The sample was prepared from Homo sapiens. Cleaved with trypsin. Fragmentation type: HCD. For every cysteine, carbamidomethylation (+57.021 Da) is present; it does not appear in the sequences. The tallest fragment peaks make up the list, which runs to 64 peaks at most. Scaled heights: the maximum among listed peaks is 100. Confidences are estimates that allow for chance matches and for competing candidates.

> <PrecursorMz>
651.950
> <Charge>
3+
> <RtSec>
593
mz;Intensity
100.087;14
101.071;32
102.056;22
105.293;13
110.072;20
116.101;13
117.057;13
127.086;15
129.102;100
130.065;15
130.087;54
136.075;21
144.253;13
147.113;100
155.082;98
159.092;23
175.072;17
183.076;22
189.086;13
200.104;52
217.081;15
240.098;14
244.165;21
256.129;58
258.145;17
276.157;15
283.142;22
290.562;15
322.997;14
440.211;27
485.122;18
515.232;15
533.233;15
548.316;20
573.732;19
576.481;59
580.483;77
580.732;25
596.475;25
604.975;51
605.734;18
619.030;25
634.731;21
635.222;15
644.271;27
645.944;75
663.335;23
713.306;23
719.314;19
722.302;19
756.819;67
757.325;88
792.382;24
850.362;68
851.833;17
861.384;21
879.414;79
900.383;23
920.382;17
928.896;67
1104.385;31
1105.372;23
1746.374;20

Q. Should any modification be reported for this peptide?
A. No reportable modification.

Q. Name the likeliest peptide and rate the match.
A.
#1 PGTWSDESSQSEDARSSK 0.99

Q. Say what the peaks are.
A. {"147.113": "y1", "129.102": "y1-H2O", "155.082": "b2", "757.325": "y14^2 iso1", "879.414": "y8", "645.944": "p-H2O^3", "928.896": "y17^2", "756.819": "y14^2", "256.129": "b3", "130.087": "y1-NH3", "101.071": "Q immonium", "440.211": "y8^2", "644.271": "b6", "792.382": "y7", "663.335": "y6", "900.383": "y16^2", "713.306": "y13^2", "159.092": "W immonium", "102.056": "E immonium", "548.316": "y5", "175.072": "internal-SS", "920.382": "y17-NH3^2", "127.086": "a2", "217.081": "internal-ES", "189.086": "internal-ES-CO"}

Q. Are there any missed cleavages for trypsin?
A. Cleavage was missed after R15, for a total of 1.